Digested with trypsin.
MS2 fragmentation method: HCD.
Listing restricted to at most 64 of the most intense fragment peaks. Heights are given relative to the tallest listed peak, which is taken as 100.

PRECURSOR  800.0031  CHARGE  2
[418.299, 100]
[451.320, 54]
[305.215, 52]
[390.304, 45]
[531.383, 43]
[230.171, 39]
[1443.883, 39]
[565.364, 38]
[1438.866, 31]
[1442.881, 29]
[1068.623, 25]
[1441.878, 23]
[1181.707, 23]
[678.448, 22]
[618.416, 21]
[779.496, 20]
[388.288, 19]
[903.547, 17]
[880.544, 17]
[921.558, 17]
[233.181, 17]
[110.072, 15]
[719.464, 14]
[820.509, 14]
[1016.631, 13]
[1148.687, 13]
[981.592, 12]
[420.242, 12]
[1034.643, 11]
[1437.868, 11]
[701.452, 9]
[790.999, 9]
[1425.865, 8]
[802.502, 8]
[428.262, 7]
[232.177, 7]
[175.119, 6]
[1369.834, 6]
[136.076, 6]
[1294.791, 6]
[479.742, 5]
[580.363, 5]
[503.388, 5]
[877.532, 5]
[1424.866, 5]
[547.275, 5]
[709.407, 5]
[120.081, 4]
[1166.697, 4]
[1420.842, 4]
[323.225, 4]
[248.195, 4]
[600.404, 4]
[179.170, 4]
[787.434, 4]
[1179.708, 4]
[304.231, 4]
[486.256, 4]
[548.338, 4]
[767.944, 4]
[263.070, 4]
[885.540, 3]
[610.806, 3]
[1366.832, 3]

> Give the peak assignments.
305.215 intact tag, 390.304 a1, 418.299 b1, 451.320 y1, 503.388 a2, 531.383 b2, 548.338 y2-17, 565.364 y2, 600.404 b3-18, 618.416 b3, 678.448 y3, 701.452 b4-18, 719.464 b4, 779.496 y4, 790.999 precursor-18(2+), 802.502 b5-18, 820.509 b5, 880.544 y5, 903.547 b6-18, 921.558 b6, 981.592 y6, 1016.631 b7-18, 1034.643 b7, 1068.623 y7, 1148.687 b8, 1181.707 y8

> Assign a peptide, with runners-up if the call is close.
  (+304.21)-IISTTTLNK(+304.21), high

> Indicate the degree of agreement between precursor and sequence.
+1.0 ppm, based on a calculated m/z of 800.0023.

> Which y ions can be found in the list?
y1, y2, y3, y4, y5, y6, y7 and y8.

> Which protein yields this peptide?
Keratin, type II cytoskeletal 4 (KRT4, P19013, Homo sapiens), residues 510 to 518.